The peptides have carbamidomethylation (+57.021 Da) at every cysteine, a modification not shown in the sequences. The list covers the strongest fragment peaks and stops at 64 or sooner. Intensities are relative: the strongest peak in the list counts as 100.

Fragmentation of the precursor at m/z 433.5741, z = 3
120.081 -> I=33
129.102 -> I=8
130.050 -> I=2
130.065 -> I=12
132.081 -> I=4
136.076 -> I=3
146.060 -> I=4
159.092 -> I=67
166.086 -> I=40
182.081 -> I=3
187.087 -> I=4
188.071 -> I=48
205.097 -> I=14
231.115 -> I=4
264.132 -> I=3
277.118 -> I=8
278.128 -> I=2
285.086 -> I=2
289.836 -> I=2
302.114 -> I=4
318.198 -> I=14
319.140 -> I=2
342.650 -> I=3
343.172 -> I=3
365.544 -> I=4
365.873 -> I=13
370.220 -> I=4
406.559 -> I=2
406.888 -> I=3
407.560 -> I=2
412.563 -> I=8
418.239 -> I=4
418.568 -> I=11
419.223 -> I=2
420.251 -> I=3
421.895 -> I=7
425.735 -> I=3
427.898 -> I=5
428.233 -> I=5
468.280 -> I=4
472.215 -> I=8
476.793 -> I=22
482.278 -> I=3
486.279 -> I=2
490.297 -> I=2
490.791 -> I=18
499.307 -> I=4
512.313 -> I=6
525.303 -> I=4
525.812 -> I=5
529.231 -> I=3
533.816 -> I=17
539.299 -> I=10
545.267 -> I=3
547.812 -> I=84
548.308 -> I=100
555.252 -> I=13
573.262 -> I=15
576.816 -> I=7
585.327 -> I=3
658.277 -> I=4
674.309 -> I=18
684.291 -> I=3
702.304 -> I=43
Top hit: SKRNPRQINW (good, 90%)
PTMs: none
Molecular formula: C56H91N21O15
Intensity explained: 30%
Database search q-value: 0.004
Source protein: Large ribosomal subunit protein eL24 (RPL24, P83731)
Species: Homo sapiens
Assignments: {"y1": 205.097, "y2": 319.140, "b4": 486.279, "b6^2": 370.220, "b8^2": 490.791, "b9^2": 547.812, "y1-18": 187.087, "y2-17": 302.114, "b7-17^2": 425.735, "b8-17^2": 482.278, "b9-17^2": 539.299, "parent-17^3": 427.898, "imm. W": 159.092, "parent-17^3+i": 428.233}

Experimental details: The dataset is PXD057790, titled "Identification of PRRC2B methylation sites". The sample under study is from Homo sapiens. Anti-HA immunoprecipitation from HEK 293T cells; S-trap digestion with chymotrypsin, reduction and alkylation, Oasis HLB cleanup; nanoAcquity nanoLC on Q Exactive Plus, DDA Top10; Proteome Discoverer search for arginine methylation. The sample: strain: HEK 293T; extract: chymotrypsin digest. Protease used: chymotrypsin. Fragmentation | HCD.